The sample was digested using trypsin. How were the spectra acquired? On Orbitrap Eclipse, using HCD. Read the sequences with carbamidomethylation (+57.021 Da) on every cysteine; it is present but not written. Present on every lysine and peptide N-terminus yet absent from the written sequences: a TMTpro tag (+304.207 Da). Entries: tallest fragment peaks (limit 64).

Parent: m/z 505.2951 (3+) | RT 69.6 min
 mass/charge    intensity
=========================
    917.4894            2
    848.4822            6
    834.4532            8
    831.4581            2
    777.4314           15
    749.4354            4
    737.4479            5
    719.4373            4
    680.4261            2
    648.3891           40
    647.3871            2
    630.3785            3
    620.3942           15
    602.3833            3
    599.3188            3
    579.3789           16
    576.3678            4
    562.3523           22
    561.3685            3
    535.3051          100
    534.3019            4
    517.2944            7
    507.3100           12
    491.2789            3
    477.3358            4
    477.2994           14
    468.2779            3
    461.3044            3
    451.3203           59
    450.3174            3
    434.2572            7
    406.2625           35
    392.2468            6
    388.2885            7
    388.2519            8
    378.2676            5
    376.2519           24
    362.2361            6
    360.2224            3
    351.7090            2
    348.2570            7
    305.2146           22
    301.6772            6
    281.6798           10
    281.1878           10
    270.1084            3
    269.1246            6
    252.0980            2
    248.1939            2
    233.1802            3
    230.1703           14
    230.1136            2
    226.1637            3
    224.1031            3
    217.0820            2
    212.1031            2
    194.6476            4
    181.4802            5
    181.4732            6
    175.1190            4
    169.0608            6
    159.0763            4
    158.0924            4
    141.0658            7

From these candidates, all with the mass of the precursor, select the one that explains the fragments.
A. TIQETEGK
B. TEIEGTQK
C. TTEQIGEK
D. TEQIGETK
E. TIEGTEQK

Candidate B.

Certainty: high
Peak labels:
mz,ion
141.07,int. GT-H2O
159.08,int. GT
212.10,int. TQ-H2O
226.16,y1²⁺
230.11,int. TQ
281.68,y2-NH3²⁺
305.21,whole tag
360.22,y4-H2O²⁺
378.27,a1
406.26,b1
451.32,y1
507.31,a2
517.29,b2-H2O
535.31,b2
561.37,y2-H2O
562.35,y2-NH3
579.38,y2
620.39,a3
630.38,b3-H2O
648.39,b3
680.43,y3
719.44,y4-H2O
737.45,y4
749.44,a4
777.43,b4
834.45,b5
848.48,y5-H2O
917.49,b6-H2O